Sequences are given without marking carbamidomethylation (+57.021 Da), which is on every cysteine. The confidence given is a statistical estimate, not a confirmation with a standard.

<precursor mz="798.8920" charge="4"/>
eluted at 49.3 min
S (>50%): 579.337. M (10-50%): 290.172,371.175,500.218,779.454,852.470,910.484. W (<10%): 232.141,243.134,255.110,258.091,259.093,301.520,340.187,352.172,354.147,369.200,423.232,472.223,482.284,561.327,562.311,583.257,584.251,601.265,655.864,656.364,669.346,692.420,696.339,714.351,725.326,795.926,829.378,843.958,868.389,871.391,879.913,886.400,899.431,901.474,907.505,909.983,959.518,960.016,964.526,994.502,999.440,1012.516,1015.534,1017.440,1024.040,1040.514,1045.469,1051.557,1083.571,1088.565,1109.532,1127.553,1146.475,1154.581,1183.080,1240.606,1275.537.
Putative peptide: CPLETLDGMEEVDIRPGTQSGQSIPLHGR (prob. 98%)
PTMs: only the fixed ones
Elemental formula: C133H218N40O47S2
Theoretical neutral mass: 3191.5339 Da
Precursor mass error: +1.5 ppm
Share of listed intensity explained: 87%
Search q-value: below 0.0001
Peak labels: 232.141 [y2+] | 369.200 [y3+] | 482.284 [y4+] | 579.337 [y5+] | 290.172 [y5++] | 692.420 [y6+] | 779.454 [y7+] | 907.505 [y8+] | 964.526 [y9+] | 1051.557 [y10+] | 669.346 [y13++] | 795.926 [y15++] | 852.470 [y16++] | 909.983 [y17++] | 959.518 [y18++] | 1024.040 [y19++] | 1088.565 [y20++] | 258.091 [b2+] | 371.175 [b3+] | 500.218 [b4+] | 601.265 [b5+] | 714.351 [b6+] | 829.378 [b7+] | 886.400 [b8+] | 1017.440 [b9+] | 1146.475 [b10+] | 879.913 [b15++] | 352.172 [y3-NH3+] | 562.311 [y5-NH3+] | 843.958 [y16-NH3++] | 901.474 [y17-NH3++] | 1015.534 [y19-NH3++] | 583.257 [b5-H2O+] | 696.339 [b6-H2O+] | 868.389 [b8-H2O+] | 871.391 [b15-NH3++] | 472.223 [a4+] | 243.134 [LE internal] | 259.093 [EE internal] | 340.187 [PLE internal] | 910.484 [y17++ 13C] | 960.016 [y18++ 13C]

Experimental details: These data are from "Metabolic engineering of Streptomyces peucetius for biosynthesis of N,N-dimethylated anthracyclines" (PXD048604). organism=Streptomyces peucetius subsp. caesius. Protease: trypsin. Spectra were acquired by HCD fragmentation; the instrument was Q Exactive HF.